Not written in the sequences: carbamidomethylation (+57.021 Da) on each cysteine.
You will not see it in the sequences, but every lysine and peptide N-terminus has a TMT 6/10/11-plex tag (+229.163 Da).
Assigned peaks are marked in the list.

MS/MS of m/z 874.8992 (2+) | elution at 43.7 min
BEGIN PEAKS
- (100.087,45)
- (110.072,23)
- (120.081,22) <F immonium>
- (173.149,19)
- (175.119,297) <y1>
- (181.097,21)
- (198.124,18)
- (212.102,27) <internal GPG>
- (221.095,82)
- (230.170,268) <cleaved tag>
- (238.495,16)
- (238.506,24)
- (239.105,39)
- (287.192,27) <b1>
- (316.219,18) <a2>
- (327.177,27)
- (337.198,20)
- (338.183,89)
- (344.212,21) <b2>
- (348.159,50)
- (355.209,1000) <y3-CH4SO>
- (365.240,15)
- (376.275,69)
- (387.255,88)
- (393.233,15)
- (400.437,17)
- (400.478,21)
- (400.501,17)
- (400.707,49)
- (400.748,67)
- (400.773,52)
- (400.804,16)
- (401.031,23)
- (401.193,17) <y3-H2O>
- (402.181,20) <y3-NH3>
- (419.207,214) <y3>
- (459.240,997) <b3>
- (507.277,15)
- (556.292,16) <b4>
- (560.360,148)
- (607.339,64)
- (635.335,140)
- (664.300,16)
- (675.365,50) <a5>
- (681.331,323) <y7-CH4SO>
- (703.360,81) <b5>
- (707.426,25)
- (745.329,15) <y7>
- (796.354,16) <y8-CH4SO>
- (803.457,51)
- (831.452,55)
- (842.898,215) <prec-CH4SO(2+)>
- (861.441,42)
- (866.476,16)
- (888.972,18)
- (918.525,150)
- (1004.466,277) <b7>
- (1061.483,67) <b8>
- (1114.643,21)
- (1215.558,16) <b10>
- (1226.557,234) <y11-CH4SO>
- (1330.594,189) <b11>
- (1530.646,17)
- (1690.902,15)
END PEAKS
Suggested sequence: GGDPFWDGPGDPM(ox)R
Estimated confidence: 0.99
Runners-up: none
Chemical formula: C74[13C]4H110N19[15N]O24S; Precursor mass error: +0.6 ppm; Backbone bonds with an ion: 10 of 13; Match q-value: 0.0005; Protein: Serine/threonine-protein phosphatase 1 regulatory subunit 10 (Ppp1r10, O55000); Position in protein: 675-688; Precursor neutral mass: 1747.784 Da

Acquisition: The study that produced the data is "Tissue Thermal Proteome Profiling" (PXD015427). Species sampled: Rattus norvegicus. Digestion protease: trypsin. Fragmentation: HCD; instrument: Q Exactive.